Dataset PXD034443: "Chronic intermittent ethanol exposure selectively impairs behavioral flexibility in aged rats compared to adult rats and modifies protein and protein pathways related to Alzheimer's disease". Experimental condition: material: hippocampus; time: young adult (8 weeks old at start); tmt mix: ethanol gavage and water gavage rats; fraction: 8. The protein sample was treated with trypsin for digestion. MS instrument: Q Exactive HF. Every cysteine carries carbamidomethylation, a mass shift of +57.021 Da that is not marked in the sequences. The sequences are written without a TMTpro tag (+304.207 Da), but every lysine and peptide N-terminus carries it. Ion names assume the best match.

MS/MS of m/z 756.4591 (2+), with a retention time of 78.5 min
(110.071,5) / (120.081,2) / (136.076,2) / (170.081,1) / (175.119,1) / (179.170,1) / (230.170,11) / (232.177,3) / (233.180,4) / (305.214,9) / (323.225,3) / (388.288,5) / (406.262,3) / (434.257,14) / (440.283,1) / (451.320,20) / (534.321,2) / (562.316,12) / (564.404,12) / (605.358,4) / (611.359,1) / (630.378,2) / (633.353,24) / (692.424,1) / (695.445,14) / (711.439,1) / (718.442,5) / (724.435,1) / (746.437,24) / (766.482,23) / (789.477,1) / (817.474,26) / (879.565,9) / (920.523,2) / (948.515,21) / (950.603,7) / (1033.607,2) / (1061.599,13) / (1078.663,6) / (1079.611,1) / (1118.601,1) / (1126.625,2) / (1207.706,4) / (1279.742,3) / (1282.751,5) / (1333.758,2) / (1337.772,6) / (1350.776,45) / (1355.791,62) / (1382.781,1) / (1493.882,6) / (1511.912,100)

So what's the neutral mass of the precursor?
It comes to 1510.904 Da, via (m/z − 1.00728) × 2.

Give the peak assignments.
* 305.21 = tag ion
* 406.26 = a1
* 434.26 = b1
* 440.28 = y5 2+
* 451.32 = y1
* 534.32 = a2
* 562.32 = b2
* 564.40 = y2
* 605.36 = a3
* 633.35 = b3
* 695.45 = y3
* 718.44 = a4
* 746.44 = b4
* 766.48 = y4
* 789.48 = a5
* 817.47 = b5
* 879.57 = y5
* 920.52 = a6
* 948.52 = b6
* 950.60 = y6
* 1033.61 = a7
* 1061.60 = b7
* 1078.66 = y7
* 1511.91 = parent

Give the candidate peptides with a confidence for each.
EQAIAMLK (confidence 99%)

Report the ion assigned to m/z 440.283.
m/z 440.283 represents y5 2+, namely the last 5 residues (IAMLK), charge 2+.

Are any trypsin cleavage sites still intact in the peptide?
Zero.

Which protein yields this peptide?
Tensin 3 (Tns3, A0A8I6A502), residues 1330 to 1337.